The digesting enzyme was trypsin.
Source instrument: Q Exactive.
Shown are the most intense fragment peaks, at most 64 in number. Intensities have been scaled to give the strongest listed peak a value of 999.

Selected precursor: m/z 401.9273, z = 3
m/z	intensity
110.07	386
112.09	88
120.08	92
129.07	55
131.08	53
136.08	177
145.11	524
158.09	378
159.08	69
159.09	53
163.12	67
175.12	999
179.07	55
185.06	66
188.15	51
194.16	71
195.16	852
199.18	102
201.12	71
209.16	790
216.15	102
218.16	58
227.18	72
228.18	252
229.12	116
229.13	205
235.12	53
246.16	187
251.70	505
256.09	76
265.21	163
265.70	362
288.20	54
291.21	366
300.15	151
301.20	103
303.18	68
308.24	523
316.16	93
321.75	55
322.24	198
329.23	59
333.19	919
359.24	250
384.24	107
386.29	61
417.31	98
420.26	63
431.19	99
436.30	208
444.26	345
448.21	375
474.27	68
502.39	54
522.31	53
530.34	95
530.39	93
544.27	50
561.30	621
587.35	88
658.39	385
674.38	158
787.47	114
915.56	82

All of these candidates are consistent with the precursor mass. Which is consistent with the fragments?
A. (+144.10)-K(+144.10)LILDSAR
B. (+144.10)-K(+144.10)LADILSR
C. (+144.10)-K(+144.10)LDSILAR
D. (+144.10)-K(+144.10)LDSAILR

Candidate A.

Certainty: very strong
Explained peaks:
ion	m/z
y1	175.12
y2	246.16
y3	333.19
y4	448.21
y5	561.30
y6	674.38
y7	787.47
b1	417.31
b1^2	209.16
b2	530.39
b2^2	265.70
b3^2	322.24
b5^2	436.30
y1-NH3	158.09
y2-NH3	229.13
y3-NH3	316.16
y4-NH3	431.19
y5-NH3	544.27
a2	502.39
internal SA-CO	131.08
internal SA	159.08
internal LI-CO	199.18
internal LD-CO	201.12
internal LI	227.18
internal LD	229.12
imm R-NH3	112.09
intact tag	145.11